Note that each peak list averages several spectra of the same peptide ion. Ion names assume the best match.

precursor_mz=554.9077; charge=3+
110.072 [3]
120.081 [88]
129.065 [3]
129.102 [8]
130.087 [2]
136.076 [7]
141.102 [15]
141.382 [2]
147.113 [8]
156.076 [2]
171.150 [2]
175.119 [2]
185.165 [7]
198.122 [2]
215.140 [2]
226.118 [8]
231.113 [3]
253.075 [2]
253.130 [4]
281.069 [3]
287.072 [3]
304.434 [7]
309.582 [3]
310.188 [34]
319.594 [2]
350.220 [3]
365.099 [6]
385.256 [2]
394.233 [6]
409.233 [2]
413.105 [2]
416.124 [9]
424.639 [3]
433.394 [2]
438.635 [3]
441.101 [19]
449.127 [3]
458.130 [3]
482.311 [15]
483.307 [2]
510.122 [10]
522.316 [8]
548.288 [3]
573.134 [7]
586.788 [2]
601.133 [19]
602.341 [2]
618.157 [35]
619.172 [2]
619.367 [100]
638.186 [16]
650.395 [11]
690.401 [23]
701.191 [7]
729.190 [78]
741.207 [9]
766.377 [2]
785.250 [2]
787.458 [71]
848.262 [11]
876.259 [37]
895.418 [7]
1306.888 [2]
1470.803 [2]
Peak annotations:
  156.076 y1 +H
  253.130 y2 +P
  409.233 y3 +R
  522.316 y4 +L
  619.367 y5 +P
  310.188 y5^2
  690.401 y6 +A
  787.458 y7 +P
  394.233 y7^2
  281.069 b2 +C[Pyro-carbamidomethyl]H
  441.101 b3 +C[Carbamidomethyl]
  601.133 b4 +C[Carbamidomethyl]
  729.190 b5 +Q
  365.099 b5^2
  876.259 b6 +F
  438.635 b6^2
  602.341 y5-17
  253.075 a2
  413.105 a3
  573.134 a4
  701.191 a5
  848.262 a6
  449.127 internal C[Carbamidomethyl]C[Carbamidomethyl]Q
  458.130 internal HC[Carbamidomethyl]C[Carbamidomethyl]
  110.072 imm(H)
  120.081 imm(F)
Leading candidate: C[Pyro-carbamidomethyl]HC[Carbamidomethyl]C[Carbamidomethyl]QFPAPLRPH
Est. probability: 0.99
Could also be: -
Calculated mass: 1661.7014 Da
Matched intensity: 71%
Protein match: NAD-dependent protein deacylase (cobB, P75960)
Residues the ladder does not order: C1-H2

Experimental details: Sample from Escherichia coli. MS2 fragmentation method: HCD.